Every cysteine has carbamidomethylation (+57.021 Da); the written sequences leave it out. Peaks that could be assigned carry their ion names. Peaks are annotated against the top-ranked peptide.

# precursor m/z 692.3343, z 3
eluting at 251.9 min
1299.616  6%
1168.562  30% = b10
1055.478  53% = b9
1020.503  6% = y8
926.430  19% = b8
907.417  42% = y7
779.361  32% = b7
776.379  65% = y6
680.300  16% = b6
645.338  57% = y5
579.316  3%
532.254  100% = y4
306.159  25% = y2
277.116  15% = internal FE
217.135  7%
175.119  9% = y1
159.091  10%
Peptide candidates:
* ADHIQDVFELMMLPEMR (confidence 90%)
Calculated mass: 2073.9686 Da

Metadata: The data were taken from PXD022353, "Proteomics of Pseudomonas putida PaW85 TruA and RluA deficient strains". Source species: Pseudomonas putida KT2440. Experimental condition: strain: PaW85 (KT2440 isogenic); material: whole cells; genotype: wild type; medium: M9 glucose + casamino acids; time: mid-log phase. The peptides result from digestion with trypsin. Source instrument: LTQ Orbitrap XL.